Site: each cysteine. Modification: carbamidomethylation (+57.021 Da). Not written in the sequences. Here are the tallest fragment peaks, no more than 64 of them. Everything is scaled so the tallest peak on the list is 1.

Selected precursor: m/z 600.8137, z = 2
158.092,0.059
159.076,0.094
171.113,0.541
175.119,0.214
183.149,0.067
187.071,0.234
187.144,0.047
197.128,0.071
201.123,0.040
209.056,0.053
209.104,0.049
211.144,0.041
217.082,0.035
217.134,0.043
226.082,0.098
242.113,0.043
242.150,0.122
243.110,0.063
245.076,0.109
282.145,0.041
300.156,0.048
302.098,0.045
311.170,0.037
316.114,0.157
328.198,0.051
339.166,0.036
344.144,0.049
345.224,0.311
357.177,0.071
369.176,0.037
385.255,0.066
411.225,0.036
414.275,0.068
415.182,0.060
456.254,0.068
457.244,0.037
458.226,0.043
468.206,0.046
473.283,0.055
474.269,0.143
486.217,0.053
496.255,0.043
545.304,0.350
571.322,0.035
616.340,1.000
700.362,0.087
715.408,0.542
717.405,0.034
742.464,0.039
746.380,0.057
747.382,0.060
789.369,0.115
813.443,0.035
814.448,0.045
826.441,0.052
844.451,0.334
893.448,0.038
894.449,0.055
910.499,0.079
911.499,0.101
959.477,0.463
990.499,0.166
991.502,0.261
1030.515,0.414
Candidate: GLADEVAAEGIR (99%)
Mods: none | Molecular formula: C50H85N15O19 | Precursor error: -1.5 ppm | Matched intensity: 72% | Cleavages seen: 9 of 11 | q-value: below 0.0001 | Taxon: Ruegeria pomeroyi | Measured neutral mass: 1199.613 Da | Order not fixed by the main ion series: G1-L2, G10-I11
Peak assignments:
158.092,0.059 y1-NH3
159.076,0.094 int. AD-CO
171.113,0.541 b2
175.119,0.214 y1
183.149,0.067 n/a
187.071,0.234 int. AD
187.144,0.047 n/a
197.128,0.071 n/a
201.123,0.040 n/a
209.056,0.053 n/a
209.104,0.049 n/a
211.144,0.041 n/a
217.082,0.035 int. DE-CO
217.134,0.043 n/a
226.082,0.098 n/a
242.113,0.043 n/a
242.150,0.122 b3
243.110,0.063 n/a
245.076,0.109 int. DE
282.145,0.041 n/a
300.156,0.048 int. LAD
302.098,0.045 n/a
311.170,0.037 n/a
316.114,0.157 int. ADE
328.198,0.051 y3-NH3
339.166,0.036 b4-H2O
344.144,0.049 int. DEV
345.224,0.311 y3
357.177,0.071 b4
369.176,0.037 n/a
385.255,0.066 n/a
411.225,0.036 n/a
414.275,0.068 n/a
415.182,0.060 int. ADEV
456.254,0.068 y4-H2O
457.244,0.037 y4-NH3
458.226,0.043 a5
468.206,0.046 b5-H2O
473.283,0.055 n/a
474.269,0.143 y4
486.217,0.053 b5
496.255,0.043 n/a
545.304,0.350 y5
571.322,0.035 n/a
616.340,1.000 y6
700.362,0.087 n/a
715.408,0.542 y7
717.405,0.034 n/a
742.464,0.039 n/a
746.380,0.057 n/a
747.382,0.060 n/a
789.369,0.115 n/a
813.443,0.035 n/a
814.448,0.045 n/a
826.441,0.052 y8-H2O
844.451,0.334 y8
893.448,0.038 n/a
894.449,0.055 n/a
910.499,0.079 n/a
911.499,0.101 n/a
959.477,0.463 y9
990.499,0.166 n/a
991.502,0.261 n/a
1030.515,0.414 y10

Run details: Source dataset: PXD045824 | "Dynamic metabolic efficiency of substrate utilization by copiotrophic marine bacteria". The study's record names Alteromonas macleodii and Ruegeria pomeroyi DSS-3. The digestion used trypsin. MS instrument: Orbitrap Fusion.